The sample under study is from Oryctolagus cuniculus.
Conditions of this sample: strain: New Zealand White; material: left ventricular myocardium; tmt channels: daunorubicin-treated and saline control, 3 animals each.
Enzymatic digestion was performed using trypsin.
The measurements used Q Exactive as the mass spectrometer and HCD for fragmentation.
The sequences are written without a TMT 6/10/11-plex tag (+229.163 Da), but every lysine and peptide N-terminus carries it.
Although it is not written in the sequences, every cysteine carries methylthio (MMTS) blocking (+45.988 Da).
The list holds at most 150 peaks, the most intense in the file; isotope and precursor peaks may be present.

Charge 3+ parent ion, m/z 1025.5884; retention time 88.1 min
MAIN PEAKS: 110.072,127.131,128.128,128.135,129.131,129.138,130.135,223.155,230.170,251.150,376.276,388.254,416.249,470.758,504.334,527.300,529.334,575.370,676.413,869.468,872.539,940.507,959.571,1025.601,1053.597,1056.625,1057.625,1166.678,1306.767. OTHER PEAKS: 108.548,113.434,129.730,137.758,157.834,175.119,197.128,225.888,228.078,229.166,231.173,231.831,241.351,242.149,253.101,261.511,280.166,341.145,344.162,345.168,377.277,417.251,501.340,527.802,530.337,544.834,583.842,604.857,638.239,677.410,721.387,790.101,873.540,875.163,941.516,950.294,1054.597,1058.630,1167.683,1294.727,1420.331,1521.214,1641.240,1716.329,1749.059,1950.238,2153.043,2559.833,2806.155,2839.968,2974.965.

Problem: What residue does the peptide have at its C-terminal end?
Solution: Residue: lysine (K).

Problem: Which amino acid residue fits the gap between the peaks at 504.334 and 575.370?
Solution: The spacing of 71.036 matches alanine (A), whose residue mass is 71.037.

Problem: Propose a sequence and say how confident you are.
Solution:
1) WLPAGDALLQM(ox)ITIHLPSPVTAQK (firm, 99%)

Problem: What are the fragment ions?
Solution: imm H = 110.072, reporter ion = 127.131, reporter ion = 128.128, reporter ion = 128.135, reporter ion = 129.131, reporter ion = 129.138, reporter ion = 130.135, internal PV = 197.128, internal IH-CO = 223.155, intact tag = 230.170, intact tag isotope = 231.173, internal LQ = 242.149, internal IH = 251.150, internal PAGD = 341.145, y1 = 376.276, y1 isotope = 377.277, b1 = 416.249, b1 isotope = 417.251, a2 = 501.340, y2 = 504.334, b2 = 529.334, b2 isotope = 530.337, y3 = 575.370, y4 = 676.413, y4 isotope = 677.410, b6 = 869.468, y6 = 872.539, y6 isotope = 873.540, b7 = 940.507, b7 isotope = 941.516, y7 = 959.571, a8 = 1025.601, b8 = 1053.597, b8 isotope = 1054.597, y8 = 1056.625, y8 isotope = 1057.625, y8 2nd isotope = 1058.630, b9 = 1166.678, b9 isotope = 1167.683, b10 = 1294.727, y10 = 1306.767

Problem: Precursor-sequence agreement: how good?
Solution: m/z (calc) = 1025.5874; error = +1.0 ppm.

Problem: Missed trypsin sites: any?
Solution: None present.